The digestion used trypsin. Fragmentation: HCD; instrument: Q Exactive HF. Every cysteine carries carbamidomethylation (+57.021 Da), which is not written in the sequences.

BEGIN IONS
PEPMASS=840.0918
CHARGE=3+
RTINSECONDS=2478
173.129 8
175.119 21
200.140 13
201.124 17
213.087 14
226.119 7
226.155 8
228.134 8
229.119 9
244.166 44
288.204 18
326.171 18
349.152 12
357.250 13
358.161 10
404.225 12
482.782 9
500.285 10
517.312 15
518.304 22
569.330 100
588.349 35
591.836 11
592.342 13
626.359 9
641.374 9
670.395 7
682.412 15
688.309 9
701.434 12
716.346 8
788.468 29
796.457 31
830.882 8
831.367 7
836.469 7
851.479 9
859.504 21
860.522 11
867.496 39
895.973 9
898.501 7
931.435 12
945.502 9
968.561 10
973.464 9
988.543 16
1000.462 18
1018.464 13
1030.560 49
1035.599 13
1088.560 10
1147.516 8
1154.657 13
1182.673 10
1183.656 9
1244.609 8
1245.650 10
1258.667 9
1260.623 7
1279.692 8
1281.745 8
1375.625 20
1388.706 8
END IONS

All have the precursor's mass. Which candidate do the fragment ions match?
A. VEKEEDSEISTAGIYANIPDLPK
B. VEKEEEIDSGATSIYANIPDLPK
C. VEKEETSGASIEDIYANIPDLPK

Result: C, VEKEETSGASIEDIYANIPDLPK. Counting the matched b and y ions gives 10 for A, 10 for B and 14 for C.

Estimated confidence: 99%
Ions assigned: 569.330: y5+; 1030.560: y9+; 244.166: y2+; 867.496: y8+; 796.457: y7+; 1375.625: b13+; 1000.462: b10-H2O+; 326.171: internal IPD; 201.124: a2+; 682.412: y6+; 213.087: internal PD; 1018.464: b10+; 357.250: y3+; 200.140: internal NI-CO; 931.435: b9+; 349.152: internal YAN; 358.161: internal IED; 1258.667: y11+; 229.119: b2+; 688.309: b13++; 716.346: b6+; 226.155: y2-H2O+; 228.134: internal NI
Probably co-isolated: LEQRVPQIAFVITGGKSVEDAQEASLALTQR/4 at m/z 839.46, with 175.119: y1+; 404.225: y3+; 517.312: y4+; 588.349: y5+; 626.359: b5+; 701.434: y6+; 788.468: y7+; 851.479: b7+; 859.504: y8+; 988.543: y9+; 1035.599: b9+